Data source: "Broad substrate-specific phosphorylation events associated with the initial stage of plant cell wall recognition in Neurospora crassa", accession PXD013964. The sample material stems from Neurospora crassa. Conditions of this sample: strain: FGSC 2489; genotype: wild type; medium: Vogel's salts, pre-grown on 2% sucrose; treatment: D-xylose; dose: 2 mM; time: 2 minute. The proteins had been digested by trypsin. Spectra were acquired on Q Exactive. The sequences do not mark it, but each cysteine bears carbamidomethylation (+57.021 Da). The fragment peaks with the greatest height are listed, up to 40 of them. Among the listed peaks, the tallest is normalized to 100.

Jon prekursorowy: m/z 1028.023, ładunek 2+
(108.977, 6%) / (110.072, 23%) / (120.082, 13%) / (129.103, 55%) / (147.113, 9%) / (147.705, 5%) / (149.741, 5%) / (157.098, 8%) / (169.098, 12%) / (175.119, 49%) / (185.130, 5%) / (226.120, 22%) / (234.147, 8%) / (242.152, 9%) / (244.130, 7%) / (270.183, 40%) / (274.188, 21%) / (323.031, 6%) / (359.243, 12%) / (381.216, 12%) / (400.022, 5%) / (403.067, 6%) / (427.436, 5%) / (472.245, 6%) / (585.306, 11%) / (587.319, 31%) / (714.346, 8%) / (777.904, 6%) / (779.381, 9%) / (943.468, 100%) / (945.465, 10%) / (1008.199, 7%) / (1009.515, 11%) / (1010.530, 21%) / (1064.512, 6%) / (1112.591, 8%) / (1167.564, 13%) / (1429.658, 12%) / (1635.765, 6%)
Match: GVIIDKDFSHPQMPSEVR
ID confidence: 99%
Modifications: none; Elemental formula: C90H143N25O28S; Monoisotopic mass: 2054.0255 Da; Explained intensity: 69%; From protein: T-complex protein 1 subunit epsilon (NCU03980, Q7RXK1); Residues: 232-249
Peaks accounted for:
175.12  y1
274.19  y2
587.32  y5
943.47  y8
1167.56  y10
1429.66  y12
779.38  y13++
157.10  b2
270.18  b3
1112.59  b10
129.10  a2
226.12  int PQ
244.13  int DK
472.25  int IDKD
110.07  imm. H
120.08  imm. F